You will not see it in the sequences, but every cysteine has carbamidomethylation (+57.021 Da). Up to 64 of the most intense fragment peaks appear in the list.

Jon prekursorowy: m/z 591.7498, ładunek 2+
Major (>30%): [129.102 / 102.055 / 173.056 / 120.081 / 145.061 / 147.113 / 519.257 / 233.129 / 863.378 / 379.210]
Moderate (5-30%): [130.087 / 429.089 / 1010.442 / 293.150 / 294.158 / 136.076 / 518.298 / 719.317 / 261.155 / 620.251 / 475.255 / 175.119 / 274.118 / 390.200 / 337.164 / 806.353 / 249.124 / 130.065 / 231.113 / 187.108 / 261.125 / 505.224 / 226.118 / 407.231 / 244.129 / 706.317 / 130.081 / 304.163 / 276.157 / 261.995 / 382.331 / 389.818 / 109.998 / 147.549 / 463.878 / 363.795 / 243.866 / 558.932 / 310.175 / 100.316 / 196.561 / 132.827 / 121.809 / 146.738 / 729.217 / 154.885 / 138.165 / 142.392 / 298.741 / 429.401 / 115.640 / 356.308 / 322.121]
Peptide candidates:
#1 [Carbamyl]-EFGSVDDENK, secure
Monoisotopic mass: 1181.4837 Da | Bond coverage: 9 of 9 | Protein match: Kinesin light chain 1 (KLC1, Q07866) | Position in protein: 415-424 | Precursor neutral mass: 1181.485 Da | Residues the ladder does not order: none
Peak assignments:
147.113,y1
261.155,y2
390.200,y3
505.224,y4
620.251,y5
719.317,y6
806.353,y7
863.378,y8
1010.442,y9
173.056,b1
129.102,y1-H2O
130.087,y1-NH3
244.129,y2-NH3
145.061,a1
102.055,immonium E
120.081,immonium F

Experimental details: Sample: Homo sapiens. Recorded for this sample: clinical group: histologically normal; time: adult; material: adrenal gland; extract: basic reversed-phase peptide fractionation; method: basic reversed-phase fractionation, LTQ Orbitrap Velos; fraction: 22. The proteins were cleaved with trypsin. Tandem mass spectra were obtained by HCD.